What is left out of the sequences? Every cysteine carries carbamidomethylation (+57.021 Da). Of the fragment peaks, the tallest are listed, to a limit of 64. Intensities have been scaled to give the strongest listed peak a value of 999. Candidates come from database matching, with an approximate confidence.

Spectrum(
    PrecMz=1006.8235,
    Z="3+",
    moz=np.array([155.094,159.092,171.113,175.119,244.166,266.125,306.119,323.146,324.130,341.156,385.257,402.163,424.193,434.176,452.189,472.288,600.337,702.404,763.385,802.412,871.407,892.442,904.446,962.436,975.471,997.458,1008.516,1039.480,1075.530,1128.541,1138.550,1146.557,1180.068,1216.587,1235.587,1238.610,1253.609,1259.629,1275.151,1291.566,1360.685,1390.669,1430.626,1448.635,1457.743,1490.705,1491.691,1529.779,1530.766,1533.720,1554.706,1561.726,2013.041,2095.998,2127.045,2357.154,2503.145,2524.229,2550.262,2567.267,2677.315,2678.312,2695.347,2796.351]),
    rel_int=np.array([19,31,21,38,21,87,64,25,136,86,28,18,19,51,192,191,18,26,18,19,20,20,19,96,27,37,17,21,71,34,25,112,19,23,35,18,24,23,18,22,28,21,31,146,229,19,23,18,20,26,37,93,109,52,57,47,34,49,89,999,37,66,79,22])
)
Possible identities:
- ADHQPLTEASYVNLPTIALCNTDSPLR + a sodium ion in place of a proton (+21.982 Da) (site open) (90%)
Ion assignments: y(1)+ (175.119), y(3)+ (385.257), y(4)+ (472.288), y(7)+ (802.412), y(8)+ (962.436), y(9)+ (1075.530), y(10)+ (1146.557), y(11)+ (1259.629), y(12)+ (1360.685), y(13)+ (1457.743), y(20)++ (1128.541), y(21)+ (2357.154), y(23)+ (2567.267), y(24)+ (2695.347), b(3)+ (324.130), b(4)+ (452.189), b(7)+ (763.385), b(13)+ (1448.635), b(14)+ (1561.726), b(22)++ (1216.587), y(18)-H2O++ (1008.516), y(23)-NH3+ (2550.262), y(23)-H2O++ (1275.151), y(24)-H2O+ (2677.315), y(24)-NH3+ (2678.312), b(3)-H2O+ (306.119), b(4)-H2O+ (434.176), b(13)-H2O+ (1430.626), b(16)-H2O++ (871.407), a(4)+ (424.193), internal HQ (266.125)

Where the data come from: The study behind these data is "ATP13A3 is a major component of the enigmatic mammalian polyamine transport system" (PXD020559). Sample species: Cricetulus griseus. The study asks why mutant Chinese hamster ovary cells (CHO-MG) take up less polyamine and resist the polyamine synthesis inhibitor MGBG. Label-free membrane proteomics compared four biological replicates each of wild-type CHO and CHO-MG cells, alongside genome sequencing and knockdown or complementation of ATP13A3. Sample details: strain: CHO cells; material: cells; extract: membrane fraction. Proteins were cut into peptides with trypsin. Recorded on Q Exactive HF. Peaks come from MaxQuant's processed lists, in which most multiply charged fragments are given as 1+.